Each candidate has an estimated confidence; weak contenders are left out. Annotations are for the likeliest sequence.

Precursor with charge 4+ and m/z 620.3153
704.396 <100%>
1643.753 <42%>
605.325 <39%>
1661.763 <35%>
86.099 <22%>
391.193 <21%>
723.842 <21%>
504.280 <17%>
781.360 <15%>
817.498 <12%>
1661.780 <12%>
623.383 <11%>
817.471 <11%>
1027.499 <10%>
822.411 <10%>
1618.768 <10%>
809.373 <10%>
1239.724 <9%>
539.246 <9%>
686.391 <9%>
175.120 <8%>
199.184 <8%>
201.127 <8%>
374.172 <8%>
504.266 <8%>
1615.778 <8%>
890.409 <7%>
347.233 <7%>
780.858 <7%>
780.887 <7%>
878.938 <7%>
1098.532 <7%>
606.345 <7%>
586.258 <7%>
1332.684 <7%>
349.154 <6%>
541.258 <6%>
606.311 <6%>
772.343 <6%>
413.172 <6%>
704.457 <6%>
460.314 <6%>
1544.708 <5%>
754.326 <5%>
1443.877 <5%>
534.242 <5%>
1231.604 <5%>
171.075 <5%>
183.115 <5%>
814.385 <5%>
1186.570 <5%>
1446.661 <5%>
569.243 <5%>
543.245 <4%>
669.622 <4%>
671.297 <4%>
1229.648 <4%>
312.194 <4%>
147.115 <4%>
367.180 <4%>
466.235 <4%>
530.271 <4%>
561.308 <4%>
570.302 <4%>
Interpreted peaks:
mz,ion
175.120,y1
391.193,y3
504.280,y4
605.325,y5
704.396,y6
817.471,y7
530.271,y14³⁺
413.172,b4
1027.499,b10
1098.532,b11
1446.661,b14
723.842,b14²⁺
780.858,b15²⁺
1661.763,b16
374.172,y3-NH3
686.391,y6-H2O
541.258,b11-NH3²⁺
772.343,b15-NH3²⁺
1643.753,b16-H2O
878.938,b17-H2O²⁺
183.115,a2
86.099,Imm-L/I
Peptide matches:
1. [Gln->pyro-Glu]-QVSDGVAHIHASFNNTIVTITDR | 99%
Chemical formula: C107H168N32O36
Matched intensity: 58%
From protein: Small ribosomal subunit protein uS11 (rpsK, P0A7S1)
Residues: 15-37
Protein's organism: Escherichia coli
Residues the ladder does not order: Q1-D4, G5-I9, S12-N14, T21-D22

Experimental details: The material is from Escherichia coli. Sample details: extract: phosphopeptide enrichment. Peptides were generated by digestion with trypsin. Measurements were performed with TripleTOF 5600 as the instrument.